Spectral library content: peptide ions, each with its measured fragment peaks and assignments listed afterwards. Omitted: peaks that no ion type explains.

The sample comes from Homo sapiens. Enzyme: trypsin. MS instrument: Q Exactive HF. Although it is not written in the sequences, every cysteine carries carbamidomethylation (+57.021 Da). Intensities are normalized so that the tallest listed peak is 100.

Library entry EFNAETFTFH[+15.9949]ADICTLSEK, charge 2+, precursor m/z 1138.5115
201.088 16 internal-AE
249.123 33 a2
258.144 14 y2-H2O
259.108 30 b2-H2O
262.117 16 internal-FN
276.157 13 y2
277.118 22 b2
315.129 21 internal-NAE
363.188 64 y3
373.150 100 b3-H2O
391.160 46 b3
444.186 55 b4-H2O
462.196 34 b4
476.275 27 y4
573.230 14 b5-H2O
574.224 13 b5-NH3
577.320 34 y5
591.244 22 b5
674.275 25 b6-H2O
692.290 18 b6
719.338 14 y12++
737.348 53 y6
850.434 39 y7
965.456 14 y8
1036.498 26 y9
1172.523 20 y10-NH3
1189.549 39 y10
1336.615 45 y11
1420.635 17 y12-NH3
1437.668 94 y12
1566.717 14 y13-H2O
1584.740 52 y13
1685.780 64 y14
1814.815 19 y15
Certainty: very likely, 90%